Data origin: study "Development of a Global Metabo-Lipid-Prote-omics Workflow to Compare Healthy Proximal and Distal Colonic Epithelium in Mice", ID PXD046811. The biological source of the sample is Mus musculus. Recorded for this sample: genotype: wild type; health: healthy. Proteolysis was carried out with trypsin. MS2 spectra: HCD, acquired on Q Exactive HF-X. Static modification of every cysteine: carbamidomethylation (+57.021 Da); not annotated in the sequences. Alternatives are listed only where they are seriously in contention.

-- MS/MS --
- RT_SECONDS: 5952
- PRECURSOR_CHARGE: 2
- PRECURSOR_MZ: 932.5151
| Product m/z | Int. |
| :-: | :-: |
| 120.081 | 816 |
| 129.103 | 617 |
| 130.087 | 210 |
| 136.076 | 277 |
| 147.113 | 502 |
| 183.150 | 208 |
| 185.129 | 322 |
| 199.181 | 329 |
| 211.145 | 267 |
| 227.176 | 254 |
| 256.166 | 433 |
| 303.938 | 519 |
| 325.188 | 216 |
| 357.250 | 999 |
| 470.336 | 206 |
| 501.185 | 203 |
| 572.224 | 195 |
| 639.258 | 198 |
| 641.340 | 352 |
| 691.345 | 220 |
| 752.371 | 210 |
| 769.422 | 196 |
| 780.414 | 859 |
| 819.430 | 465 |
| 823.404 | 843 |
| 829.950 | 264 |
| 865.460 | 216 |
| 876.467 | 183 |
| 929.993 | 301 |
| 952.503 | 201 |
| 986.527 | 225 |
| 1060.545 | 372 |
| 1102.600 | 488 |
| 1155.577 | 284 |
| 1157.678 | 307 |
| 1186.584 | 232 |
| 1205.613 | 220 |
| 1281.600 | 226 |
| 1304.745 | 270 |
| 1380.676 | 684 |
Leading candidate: ILSDMFSTEKEILPLK [90%]
Modified residues: none | Elemental formula: C85H142N18O26S | Calculated monoisotopic mass: 1863.0063 Da | Intensity explained: 36% | Bond coverage: 7 of 15 | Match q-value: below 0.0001 | Source protein: Carboxylesterase 1C (Ces1c, P23953) | Protein positions: 96-111 | Protein's organism: Mus musculus | Neutral mass: 1863.016 Da
Assignments: 147.113 (y1+), 357.250 (y3+), 470.336 (y4+), 1157.678 (y10+), 1304.745 (y11+), 819.430 (y14++), 227.176 (b2+), 1281.600 (b11+), 129.103 (y1-H2O+), 130.087 (y1-NH3+), 199.181 (a2+), 120.081 (Imm-F)